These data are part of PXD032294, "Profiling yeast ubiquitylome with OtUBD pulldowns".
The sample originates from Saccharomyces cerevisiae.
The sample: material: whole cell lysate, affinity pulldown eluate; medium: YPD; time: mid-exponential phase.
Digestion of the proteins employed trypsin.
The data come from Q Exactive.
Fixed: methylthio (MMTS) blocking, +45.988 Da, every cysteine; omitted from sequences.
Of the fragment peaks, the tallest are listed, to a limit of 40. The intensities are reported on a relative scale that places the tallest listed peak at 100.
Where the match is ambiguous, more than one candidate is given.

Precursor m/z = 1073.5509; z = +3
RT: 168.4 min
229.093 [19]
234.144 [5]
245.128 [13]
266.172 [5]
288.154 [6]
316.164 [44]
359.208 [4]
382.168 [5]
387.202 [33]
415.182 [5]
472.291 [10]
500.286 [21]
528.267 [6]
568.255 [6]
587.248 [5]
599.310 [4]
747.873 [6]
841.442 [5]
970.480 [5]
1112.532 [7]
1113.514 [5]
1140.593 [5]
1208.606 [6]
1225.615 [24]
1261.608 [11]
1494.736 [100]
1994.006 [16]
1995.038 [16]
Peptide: NGGLGWDLDAIIPFAAIPEQGIELEHIDSK (confidence 0.90)
Intensity explained: 81% | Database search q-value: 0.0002 | Stretches of unproven order: N1-G3, L4-I11, P13-I17, P18-Q20, G21-I22, L24-E25, H26-D28, S29-K30
Identified fragments:
mz,ion
234.144,y2 +SK
599.310,y5 +HID
841.442,y7 +LE
970.480,y8 +E
1140.593,y10 +GI
1494.736,y13 +PEQ
747.873,y13++
1994.006,y18
229.093,b3 +NGG
1112.532,b11
1225.615,b12 +I
382.168,b5-NH3
568.255,b6-NH3
245.128,internal PF
316.164,internal PFA
387.202,internal PFAA
415.182,internal DLDA
500.286,internal PFAAI